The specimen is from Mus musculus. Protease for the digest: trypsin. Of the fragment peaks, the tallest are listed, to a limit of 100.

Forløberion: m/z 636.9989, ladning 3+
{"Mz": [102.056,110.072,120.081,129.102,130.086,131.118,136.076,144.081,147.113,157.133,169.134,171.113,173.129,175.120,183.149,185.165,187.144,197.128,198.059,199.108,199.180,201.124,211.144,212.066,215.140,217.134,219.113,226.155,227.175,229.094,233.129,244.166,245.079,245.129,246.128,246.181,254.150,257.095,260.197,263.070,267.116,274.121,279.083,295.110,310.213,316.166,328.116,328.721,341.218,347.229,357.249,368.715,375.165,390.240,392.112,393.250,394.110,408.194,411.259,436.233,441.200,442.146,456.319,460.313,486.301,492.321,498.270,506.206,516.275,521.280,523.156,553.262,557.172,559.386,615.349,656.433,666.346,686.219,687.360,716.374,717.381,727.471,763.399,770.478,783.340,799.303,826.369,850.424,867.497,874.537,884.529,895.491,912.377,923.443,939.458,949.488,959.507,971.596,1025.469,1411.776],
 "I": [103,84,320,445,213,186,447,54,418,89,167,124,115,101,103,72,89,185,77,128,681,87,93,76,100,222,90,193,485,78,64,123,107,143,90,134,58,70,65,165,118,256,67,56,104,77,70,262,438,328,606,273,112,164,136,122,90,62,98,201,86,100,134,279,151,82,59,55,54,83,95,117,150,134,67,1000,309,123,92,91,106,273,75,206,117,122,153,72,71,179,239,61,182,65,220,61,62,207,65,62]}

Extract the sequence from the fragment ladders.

With m/z 636.9989 and charge 3+, the precursor has a neutral mass of 1907.975 Da.

y series read C-terminus first; origin at water plus a proton (19.018):
y1 147.113: +128.095 = K
y2 246.181: +99.068 = V
y3 347.229: +101.048 = T
y4 460.313: +113.084 = L/I
y5 559.386: +99.073 = V
y6 656.433: +97.047 = P
y7 770.478: +114.045 = N
Last y ion to whole peptide (MH+): 1138.50 = a gap (residues unknown)

b series, read from the N-terminus, beginning at a proton (1.007):
b2 227.175: +226.168 = a gap consistent with L/I + L/I
b3 390.240: +163.065 = Y
b4 521.280: +131.040 = M
b6 783.340: +262.060 = possibly D + M(+15.99) (order not shown)
b7 912.377: +129.037 = E
b8 1025.469: +113.092 = L/I

From b 1025.469, y 770.478 and the neutral mass: 114.04 = N

Partial sequence: {226.168}YM{262.060}ELNNPVLTVK. L is written for L/I.

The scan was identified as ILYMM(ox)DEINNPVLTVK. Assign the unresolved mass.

- IL: calculated 226.168, observed 226.168
- M(ox)D: calculated 262.062, observed 262.060
The peptide's calculated mass is 1907.974 Da.

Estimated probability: 90%
Runners-up: ILYM(ox)MDEINNPVLTVK - 5%
Marked peaks, assuming the first: 102.056 -> imm(E), 129.102 -> y1-H2O, 130.086 -> y1-NH3, 136.076 -> imm(Y), 147.113 -> y1, 199.180 -> a2, 227.175 -> b2, 246.181 -> y2, 310.213 -> int. PVL, 328.721 -> y6++, 347.229 -> y3, 390.240 -> b3, 392.112 -> int. M(ox)DE, 394.110 -> int. MM(ox)D, 408.194 -> int. LYM, 411.259 -> int. PVLT, 442.146 -> int. YMM(ox), 460.313 -> y4, 521.280 -> b4, 523.156 -> int. MM(ox)DE, 557.172 -> int. YMM(ox)D, 559.386 -> y5, 656.433 -> y6, 770.478 -> y7, 783.340 -> b6, 867.497 -> y8-NH3, 912.377 -> b7, 1025.469 -> b8
Looks chimeric with: IC(cam)PKPDDLPFATVVPLK, charge 3, m/z 637.35; its peaks: 260.197 -> y2, 274.121 -> b2, 357.249 -> y3, 456.319 -> y4, 727.471 -> y7, 874.537 -> y8, 939.458 -> b8, 971.596 -> y9, 1411.776 -> y13